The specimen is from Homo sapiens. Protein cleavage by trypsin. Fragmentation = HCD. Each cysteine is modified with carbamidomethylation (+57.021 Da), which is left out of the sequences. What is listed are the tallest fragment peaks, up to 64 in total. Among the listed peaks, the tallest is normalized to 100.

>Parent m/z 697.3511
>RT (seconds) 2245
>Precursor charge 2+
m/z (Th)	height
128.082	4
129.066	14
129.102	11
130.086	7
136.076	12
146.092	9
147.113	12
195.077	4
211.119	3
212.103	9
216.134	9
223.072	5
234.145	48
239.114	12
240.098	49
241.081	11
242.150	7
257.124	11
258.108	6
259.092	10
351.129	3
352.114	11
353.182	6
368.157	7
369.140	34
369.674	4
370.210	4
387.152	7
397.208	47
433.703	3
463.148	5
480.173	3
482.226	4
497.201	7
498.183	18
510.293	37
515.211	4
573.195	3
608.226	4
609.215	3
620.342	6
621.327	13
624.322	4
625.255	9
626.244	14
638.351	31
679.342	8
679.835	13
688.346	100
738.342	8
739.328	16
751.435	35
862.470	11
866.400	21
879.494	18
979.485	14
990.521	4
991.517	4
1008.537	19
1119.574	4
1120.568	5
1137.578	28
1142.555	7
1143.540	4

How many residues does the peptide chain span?
The peptide has 11 residues.

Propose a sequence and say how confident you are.
QQEQ[Deamidated]QLQLYSK
Confidence in the match: 0.99

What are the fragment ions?
- y1, 147.113
- y2, 234.145
- y3, 397.208
- y4, 510.293
- y5, 638.351
- y6, 751.435
- y7, 879.494
- y8, 1008.537
- y9, 1137.578
- b2, 257.124
- b4, 515.211
- y1-H2O, 129.102
- y1-NH3, 130.086
- y2-H2O, 216.134
- y5-H2O, 620.342
- y5-NH3, 621.327
- y7-NH3, 862.470
- y8-H2O, 990.521
- y8-NH3, 991.517
- y9-H2O, 1119.574
- y10-H2O 2+, 624.322
- b2-H2O, 239.114
- b2-NH3, 240.098
- b3-H2O, 368.157
- b3-NH3, 369.140
- b4-H2O, 497.201
- b4-NH3, 498.183
- b5-H2O, 625.255
- b5-NH3, 626.244
- b6-H2O, 738.342
- b6-NH3, 739.328
- b7-H2O, 866.400
- b8-H2O, 979.485
- b9-H2O, 1142.555
- b9-NH3, 1143.540
- prec-H2O 2+, 688.346
- int EQ[Deamidated]-H2O, 241.081
- int QL, 242.150
- int QE, 258.108
- int EQ[Deamidated], 259.092
- int QLQ, 370.210
- int QEQ[Deamidated], 387.152
- imm Y, 136.076
- y9-H2O 13C, 1120.568

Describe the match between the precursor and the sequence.
m/z (calc) = 697.3515; error = -0.6 ppm.

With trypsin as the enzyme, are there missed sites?
The peptide contains none.

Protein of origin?
Protein FAN (NSMAF, Q92636), residues 8 to 18.

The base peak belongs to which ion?
The ion observed at m/z 688.346 is prec-H2O 2+. It represents the whole peptide after loss of water.